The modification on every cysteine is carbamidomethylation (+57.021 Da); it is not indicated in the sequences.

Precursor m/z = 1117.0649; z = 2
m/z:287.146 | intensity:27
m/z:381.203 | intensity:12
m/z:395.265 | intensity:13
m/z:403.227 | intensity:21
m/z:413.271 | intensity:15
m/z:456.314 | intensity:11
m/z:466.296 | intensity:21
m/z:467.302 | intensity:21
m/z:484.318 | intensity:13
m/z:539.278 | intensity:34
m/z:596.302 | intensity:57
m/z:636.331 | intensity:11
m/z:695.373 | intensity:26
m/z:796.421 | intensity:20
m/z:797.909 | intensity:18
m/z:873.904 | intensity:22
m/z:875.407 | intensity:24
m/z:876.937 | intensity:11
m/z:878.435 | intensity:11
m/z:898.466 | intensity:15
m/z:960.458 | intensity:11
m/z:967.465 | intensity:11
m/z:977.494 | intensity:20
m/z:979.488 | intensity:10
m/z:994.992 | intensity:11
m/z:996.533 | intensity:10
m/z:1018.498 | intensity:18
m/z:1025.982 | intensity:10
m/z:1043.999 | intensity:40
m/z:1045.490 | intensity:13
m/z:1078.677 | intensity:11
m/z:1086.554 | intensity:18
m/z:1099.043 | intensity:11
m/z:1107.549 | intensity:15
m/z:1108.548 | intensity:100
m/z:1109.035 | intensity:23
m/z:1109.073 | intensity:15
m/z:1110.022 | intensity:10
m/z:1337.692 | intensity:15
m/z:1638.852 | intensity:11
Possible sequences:
* FRPSFPASSPYVTTVGGTSFK [90%]
Modifications: none
Precursor error: -2.8 ppm
Matched intensity: 44%
Measured neutral mass: 2232.115 Da
Residues the ladder does not order: F1-S9, P10-Y11, V12-T13, G17-F20
Marked peaks:
539.278 → y5
596.302 → y6
695.373 → y7
796.421 → y8
996.533 → y10
977.494 → b9
1043.999 → b20^2
287.146 → b2-NH3
960.458 → b9-NH3
1108.548 → p-NH3^2

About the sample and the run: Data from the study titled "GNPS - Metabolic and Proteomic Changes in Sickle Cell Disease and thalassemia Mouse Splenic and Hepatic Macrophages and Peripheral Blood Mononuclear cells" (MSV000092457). Organism(s): Mus musculus. Protein digestion was performed with trypsin. Measurements were performed with timsTOF Pro 2 as the instrument.